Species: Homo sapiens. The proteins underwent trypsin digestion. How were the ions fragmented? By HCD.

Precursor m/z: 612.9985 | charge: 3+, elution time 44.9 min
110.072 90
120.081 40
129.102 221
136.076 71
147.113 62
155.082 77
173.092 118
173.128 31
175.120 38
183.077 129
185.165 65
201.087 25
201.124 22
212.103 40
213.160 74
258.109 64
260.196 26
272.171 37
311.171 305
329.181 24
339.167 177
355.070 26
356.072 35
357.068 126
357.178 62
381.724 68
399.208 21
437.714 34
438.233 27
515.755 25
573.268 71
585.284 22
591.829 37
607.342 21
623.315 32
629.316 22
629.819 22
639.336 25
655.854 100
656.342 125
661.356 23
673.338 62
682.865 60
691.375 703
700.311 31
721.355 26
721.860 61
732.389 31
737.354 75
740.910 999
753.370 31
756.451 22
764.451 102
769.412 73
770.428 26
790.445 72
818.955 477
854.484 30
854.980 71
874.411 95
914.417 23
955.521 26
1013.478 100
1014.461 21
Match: EAGVVAQARSVLAWHSR (confidence 99%)
Modifications: none
Calculated mass: 1835.9755 Da
Mass error: -1.0 ppm
Matched intensity: 60%
Backbone bonds with an ion: 12 of 16
From protein: NAD-capped RNA hydrolase NUDT12 (NUDT12, Q9BQG2)
Location: 264-280
Protein's organism: Homo sapiens
Observed mass: 1835.974 Da
Order not shown by the fragments: A8-R9, S10-V11, L12-A13, H15-S16
Explained peaks: 175.120 y1, 399.208 y3, 585.284 y4, 769.412 y6, 955.521 y8, 591.829 y10²⁺, 655.854 y11²⁺, 691.375 y12²⁺, 740.910 y13²⁺, 790.445 y14²⁺, 818.955 y15²⁺, 854.484 y16²⁺, 201.087 b2, 258.109 b3, 357.178 b4, 682.865 y12-NH3²⁺, 732.389 y13-NH3²⁺, 183.077 b2-H2O, 339.167 b4-H2O, 438.233 b5-H2O, 173.092 a2, 329.181 a4, 185.165 internal-VL-CO, 213.160 internal-VL, 110.072 Imm-H